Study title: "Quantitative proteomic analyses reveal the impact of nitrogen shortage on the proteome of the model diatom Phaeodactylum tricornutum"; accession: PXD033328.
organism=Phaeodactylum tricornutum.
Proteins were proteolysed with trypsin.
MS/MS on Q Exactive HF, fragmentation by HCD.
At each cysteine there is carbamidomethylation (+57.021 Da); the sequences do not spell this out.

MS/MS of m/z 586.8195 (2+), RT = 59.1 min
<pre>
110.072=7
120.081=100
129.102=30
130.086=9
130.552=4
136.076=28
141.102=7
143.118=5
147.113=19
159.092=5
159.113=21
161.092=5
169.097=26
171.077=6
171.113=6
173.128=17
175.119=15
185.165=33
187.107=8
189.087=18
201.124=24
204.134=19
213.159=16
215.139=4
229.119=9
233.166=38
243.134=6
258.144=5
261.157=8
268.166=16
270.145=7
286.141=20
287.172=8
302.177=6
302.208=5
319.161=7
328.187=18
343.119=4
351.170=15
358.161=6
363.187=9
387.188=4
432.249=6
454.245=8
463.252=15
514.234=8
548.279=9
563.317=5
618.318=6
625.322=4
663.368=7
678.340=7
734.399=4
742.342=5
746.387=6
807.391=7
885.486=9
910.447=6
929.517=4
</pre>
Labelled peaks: 129.102 y1-18 | 130.086 y1-17 | 147.113 y1 | 159.092 immonium W | 161.092 a2 | 171.077 b2-18 | 187.107 y2-17 | 189.087 b2 | 204.134 y2 | 270.145 b3-18 | 319.161 y3 | 432.249 y4 | 618.318 y5 | 885.486 y8
Best match: TSVPAVWIDGK, 99%
Formula: C54H85N13O16; Calculated mass: 1171.6237 Da; Mass error: +0.6 ppm; Matched intensity: 21%; Backbone bonds with an ion: 7 of 10; Neutral mass: 1171.624 Da; Order not fixed by the main ion series: T1-S2, P4-V6